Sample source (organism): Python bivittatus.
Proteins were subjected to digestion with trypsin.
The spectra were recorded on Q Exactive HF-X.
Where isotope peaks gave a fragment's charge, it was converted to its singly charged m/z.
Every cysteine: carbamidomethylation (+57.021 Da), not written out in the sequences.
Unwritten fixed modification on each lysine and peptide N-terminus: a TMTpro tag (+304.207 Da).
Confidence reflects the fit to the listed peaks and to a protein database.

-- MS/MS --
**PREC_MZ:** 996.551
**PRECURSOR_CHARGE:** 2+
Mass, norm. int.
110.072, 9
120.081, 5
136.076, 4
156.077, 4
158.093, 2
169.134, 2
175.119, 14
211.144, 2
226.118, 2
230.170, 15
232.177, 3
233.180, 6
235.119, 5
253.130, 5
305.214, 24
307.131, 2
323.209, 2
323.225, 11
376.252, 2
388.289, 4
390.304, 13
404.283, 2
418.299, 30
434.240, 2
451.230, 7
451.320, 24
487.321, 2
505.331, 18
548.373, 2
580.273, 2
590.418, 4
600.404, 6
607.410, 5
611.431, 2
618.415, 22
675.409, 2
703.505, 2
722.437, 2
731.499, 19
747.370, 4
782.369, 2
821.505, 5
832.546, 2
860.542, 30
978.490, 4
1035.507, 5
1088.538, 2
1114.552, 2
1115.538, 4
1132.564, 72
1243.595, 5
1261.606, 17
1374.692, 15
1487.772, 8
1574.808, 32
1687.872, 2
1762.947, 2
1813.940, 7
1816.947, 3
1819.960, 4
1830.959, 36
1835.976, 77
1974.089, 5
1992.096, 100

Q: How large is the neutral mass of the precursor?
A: A neutral mass of 1991.087 Da follows from (m/z − 1.00728) × 2.

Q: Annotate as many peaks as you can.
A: y1+ +R (175.119), y3+ +FE (451.230), y4+ +E (580.273), y6+ +TT (782.369), y8+ +PV (978.490), y9+ +G (1035.507), y10+ +P (1132.564), y11+ +E (1261.606), y12+ +I (1374.692), y13+ +L (1487.772), y14+ +S (1574.808), b1+ +I (418.299), b2+ +S (505.331), b3+ +L (618.415), b4+ +I (731.499), b5+ +E (860.542), y1-NH3+ (158.093), y10-H2O+ (1114.552), y10-NH3+ (1115.538), y11-H2O+ (1243.595), b2-H2O+ (487.321), b3-H2O+ (600.404), a1+ (390.304), a3+ (590.418), a4+ (703.505), a5+ (832.546), parent+ (1992.096), imm F (120.081), cleaved tag (305.214)

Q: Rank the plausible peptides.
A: ISLIEPGPVTTEFER - 0.99